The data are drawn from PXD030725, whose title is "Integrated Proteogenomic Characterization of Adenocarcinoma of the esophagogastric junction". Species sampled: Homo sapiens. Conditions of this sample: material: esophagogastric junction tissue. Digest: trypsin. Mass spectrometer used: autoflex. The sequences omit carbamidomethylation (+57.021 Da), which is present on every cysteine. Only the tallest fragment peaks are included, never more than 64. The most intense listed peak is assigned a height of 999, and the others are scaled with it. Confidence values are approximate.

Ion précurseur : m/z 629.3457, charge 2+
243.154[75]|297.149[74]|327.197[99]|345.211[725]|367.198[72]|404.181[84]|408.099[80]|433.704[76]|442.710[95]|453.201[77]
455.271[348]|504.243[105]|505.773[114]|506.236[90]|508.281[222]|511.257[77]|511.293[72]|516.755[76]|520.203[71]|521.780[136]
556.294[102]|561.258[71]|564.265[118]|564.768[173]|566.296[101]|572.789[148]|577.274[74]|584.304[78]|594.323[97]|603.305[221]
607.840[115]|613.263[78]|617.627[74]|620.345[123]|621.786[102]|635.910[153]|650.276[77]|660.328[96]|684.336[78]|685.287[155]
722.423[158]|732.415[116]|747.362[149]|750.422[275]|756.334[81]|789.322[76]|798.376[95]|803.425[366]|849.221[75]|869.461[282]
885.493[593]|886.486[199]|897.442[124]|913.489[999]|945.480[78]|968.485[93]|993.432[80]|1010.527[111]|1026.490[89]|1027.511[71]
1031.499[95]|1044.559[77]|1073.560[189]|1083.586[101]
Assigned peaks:
327.197 y3-H2O
345.211 y3
367.198 b7-NH3²⁺
455.271 b4
505.773 b9²⁺
508.281 y4
556.294 b10²⁺
620.345 prec-H2O²⁺
722.423 a7
732.415 b7-H2O
750.422 b7
803.425 y7
885.493 a8
913.489 b8
1010.527 b9
1073.560 y9
Peptide: ALNRPPTYPTK (0.99)
PTMs: none
Calculated monoisotopic mass: 1256.6877 Da
Matched intensity: 48%
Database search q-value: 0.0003
Order not fixed by the main ion series: A1-L2, N3-R4, P5-T7